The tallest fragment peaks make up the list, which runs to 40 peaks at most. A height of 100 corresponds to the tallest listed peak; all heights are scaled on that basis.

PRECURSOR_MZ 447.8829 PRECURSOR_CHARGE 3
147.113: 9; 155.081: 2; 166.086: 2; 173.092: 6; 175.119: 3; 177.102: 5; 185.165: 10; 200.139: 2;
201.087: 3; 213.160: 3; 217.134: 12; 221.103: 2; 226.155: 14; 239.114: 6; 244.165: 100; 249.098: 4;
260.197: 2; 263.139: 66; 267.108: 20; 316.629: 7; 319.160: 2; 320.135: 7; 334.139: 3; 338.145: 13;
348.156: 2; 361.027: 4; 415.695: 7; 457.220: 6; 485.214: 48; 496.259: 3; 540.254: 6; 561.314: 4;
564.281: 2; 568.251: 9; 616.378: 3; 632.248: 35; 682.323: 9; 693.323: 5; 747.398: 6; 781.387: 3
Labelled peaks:
175.119	y1
561.314	y4
747.398	y5
201.087	b2
173.092	a2
First choice: AEEAGHWLWSR
ID confidence: 90%
Alternative assignments: n/a
PTMs: none
Theoretical neutral mass: 1340.6262 Da
Intensity explained: 5%
From protein: Plexin-B2 (Plxnb2, A6K7K6)
Organism: Rattus norvegicus
Residues the ladder does not order: A1-E2, E3-H6, L8-S10

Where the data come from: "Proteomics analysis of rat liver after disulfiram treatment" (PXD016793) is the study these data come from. Species sampled: Rattus norvegicus. Sample conditions: strain: Sprague-Dawley; material: liver; treatment: none (standard diet alone); dose: 0 mg/kg body weight; medium: standard diet; time: 12 weeks. Protease: trypsin. Instrument: Q Exactive; fragmentation: HCD.